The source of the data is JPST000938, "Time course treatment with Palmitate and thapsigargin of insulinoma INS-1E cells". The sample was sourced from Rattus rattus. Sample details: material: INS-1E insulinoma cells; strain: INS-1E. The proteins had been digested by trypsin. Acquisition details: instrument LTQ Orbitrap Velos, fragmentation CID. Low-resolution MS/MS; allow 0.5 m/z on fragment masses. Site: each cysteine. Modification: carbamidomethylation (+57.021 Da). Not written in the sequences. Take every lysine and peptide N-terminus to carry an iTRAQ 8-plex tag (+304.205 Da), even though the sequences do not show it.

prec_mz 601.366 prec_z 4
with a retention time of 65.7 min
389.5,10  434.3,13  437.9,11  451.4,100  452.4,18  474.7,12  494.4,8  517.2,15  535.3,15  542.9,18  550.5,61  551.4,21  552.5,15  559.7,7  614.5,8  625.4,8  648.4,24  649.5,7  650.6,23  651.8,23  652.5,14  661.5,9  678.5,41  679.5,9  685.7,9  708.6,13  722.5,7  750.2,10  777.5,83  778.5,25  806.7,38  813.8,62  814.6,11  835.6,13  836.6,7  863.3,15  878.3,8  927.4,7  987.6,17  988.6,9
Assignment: ETLEPLIQAAQLLQVK (0.99)
PTMs: only the fixed ones | Theoretical neutral mass: 2401.4406 Da | Protein: Unconventional myosin-Va (Myo5a, Q9QYF3) | Observed mass: 2401.435 Da
Identified fragments: 434.3 -> b1, 451.4 -> y1, 452.4 -> y1 13C, 535.3 -> b2, 550.5 -> y2, 551.4 -> y2 13C, 648.4 -> b3, 649.5 -> b3 13C, 650.6 -> b9++, 678.5 -> y3, 679.5 -> y3 13C, 708.6 -> y10++, 750.2 -> b11++, 777.5 -> b4, 778.5 -> b4 13C, 806.7 -> b12++, 813.8 -> y12++, 863.3 -> b13++, 878.3 -> y13++, 927.4 -> b14++, 987.6 -> b6, 988.6 -> b6 13C